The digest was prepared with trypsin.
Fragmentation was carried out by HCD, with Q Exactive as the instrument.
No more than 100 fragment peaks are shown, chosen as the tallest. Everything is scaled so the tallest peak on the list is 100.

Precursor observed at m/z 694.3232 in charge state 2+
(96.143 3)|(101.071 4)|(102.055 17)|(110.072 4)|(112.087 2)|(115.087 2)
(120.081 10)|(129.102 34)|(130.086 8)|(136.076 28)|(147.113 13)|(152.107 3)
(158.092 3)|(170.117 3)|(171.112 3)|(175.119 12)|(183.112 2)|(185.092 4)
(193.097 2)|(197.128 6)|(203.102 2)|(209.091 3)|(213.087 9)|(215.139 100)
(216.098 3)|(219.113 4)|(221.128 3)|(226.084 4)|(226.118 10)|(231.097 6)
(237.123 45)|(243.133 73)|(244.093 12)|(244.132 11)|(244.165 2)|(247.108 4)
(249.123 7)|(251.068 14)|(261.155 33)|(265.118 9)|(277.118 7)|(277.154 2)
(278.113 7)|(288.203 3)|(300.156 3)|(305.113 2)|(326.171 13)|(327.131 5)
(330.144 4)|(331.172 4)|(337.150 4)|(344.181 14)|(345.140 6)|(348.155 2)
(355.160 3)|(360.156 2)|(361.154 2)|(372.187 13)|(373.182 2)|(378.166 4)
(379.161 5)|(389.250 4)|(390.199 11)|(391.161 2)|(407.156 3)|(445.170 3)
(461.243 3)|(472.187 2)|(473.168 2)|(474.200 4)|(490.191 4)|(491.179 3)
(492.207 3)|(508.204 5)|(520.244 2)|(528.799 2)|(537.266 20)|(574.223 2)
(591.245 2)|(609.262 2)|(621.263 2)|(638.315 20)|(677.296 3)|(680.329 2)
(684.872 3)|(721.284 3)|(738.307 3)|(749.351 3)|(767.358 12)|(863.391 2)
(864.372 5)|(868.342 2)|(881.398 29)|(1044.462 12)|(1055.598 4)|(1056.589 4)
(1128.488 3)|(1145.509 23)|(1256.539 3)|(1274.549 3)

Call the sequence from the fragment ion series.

The precursor, m/z 694.3232 with charge state 2+, has neutral mass 1386.632 Da.

Reading from the C-terminal end, the y series starts at water plus a proton (19.018):
y1 147.113: +128.095 = K
y2 261.155: +114.042 = N
y3 390.199: +129.044 = E
y4 537.266: +147.067 = F
y5 638.315: +101.049 = T
y6 767.358: +129.043 = E
y7 881.398: +114.040 = N
y8 1044.462: +163.064 = Y
y9 1145.509: +101.047 = T
y10 1274.549: +129.040 = E
Last y -> MH+ (whole peptide): 113.09 = L/I

b series, read from the N-terminus, starting from a proton (1.007):
b2 243.133: +242.126 = possibly E + L/I, or K + N
b3 344.181: +101.048 = T

With a calculated mass of 1386.630 Da, LETYNETFENK is the matched peptide. The steps do not tell L from I, so the letters chosen there are not shown by the ladders.

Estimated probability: 0.99
Labelled peaks: imm. E 102.055; imm. F 120.081; y1-H2O 129.102; y1-NH3 130.086; imm. Y 136.076; y1 147.113; internal-ET-CO 203.102; internal-ET-H2O 213.087; a2 215.139; internal-NE-CO 216.098; internal-TF-CO 221.128; internal-NE-H2O 226.084; internal-ET 231.097; internal-TY-CO 237.123; b2 243.133; internal-NE 244.093; y2-NH3 244.132; internal-TY-H2O 247.108; internal-TF 249.123; y2 261.155; internal-TY 265.118; internal-FE 277.118; internal-YN 278.113; b3-H2O 326.171; internal-NET-H2O 327.131; b3 344.181; internal-NET 345.140; internal-ETF-H2O 360.156; y3-H2O 372.187; internal-ETF 378.166; internal-TYN 379.161; y3 390.199; internal-FEN 391.161; internal-YNE 407.156; internal-NETF 492.207; internal-ETYN 508.204; y4-NH3 520.244; y4 537.266; y5 638.315; y6-H2O 749.351; y6 767.358; y7-H2O 863.391; y7-NH3 864.372; y7 881.398; y8 1044.462; y9-NH3 1128.488; y9 1145.509; y10-H2O 1256.539; y10 1274.549